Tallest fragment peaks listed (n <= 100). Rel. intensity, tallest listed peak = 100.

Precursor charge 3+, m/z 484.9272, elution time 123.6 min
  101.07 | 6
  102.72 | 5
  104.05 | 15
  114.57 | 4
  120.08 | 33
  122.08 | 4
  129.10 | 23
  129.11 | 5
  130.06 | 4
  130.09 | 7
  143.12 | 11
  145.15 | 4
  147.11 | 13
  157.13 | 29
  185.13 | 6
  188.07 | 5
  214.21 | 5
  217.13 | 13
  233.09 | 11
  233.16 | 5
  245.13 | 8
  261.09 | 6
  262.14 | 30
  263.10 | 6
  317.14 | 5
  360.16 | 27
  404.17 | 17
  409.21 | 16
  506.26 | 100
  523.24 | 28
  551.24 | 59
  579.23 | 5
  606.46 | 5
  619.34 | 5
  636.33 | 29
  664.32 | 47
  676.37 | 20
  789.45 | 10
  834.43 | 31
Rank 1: RC[+57.0215]SFILGIPFDK
Assignment confidence: 0.99
Mods: carbamidomethylation on C2
Elemental formula: C67H105N17O17S
Mass error: +0.2 ppm
Explained intensity: 79%
From protein: Uncharacterized protein (LtaPh_3032500, A0A640KPI4)
Measured neutral mass: 1451.760 Da
Marked peaks:
imm(F) 120.08
y1-18 129.10
y1-17 130.09
y1 147.11
internal PF-28 217.13
internal PF 245.13
y2 262.14
internal FD 263.10
b2 317.14
internal PFD 360.16
b3 404.17
y3 409.21
y4 506.26
a4 523.24
b4 551.24
y5 619.34
a5 636.33
b5 664.32
y6 676.37
y7 789.45
b7 834.43

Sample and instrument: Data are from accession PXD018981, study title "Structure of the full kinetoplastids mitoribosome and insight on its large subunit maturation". Organisms in this study: Leishmania tarentolae and Trypanosoma cruzi cruzi. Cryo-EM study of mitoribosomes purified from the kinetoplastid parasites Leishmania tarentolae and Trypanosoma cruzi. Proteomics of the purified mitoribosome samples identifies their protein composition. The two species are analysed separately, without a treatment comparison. The proteins were cleaved with trypsin. Mass spectrometer used: Q Exactive.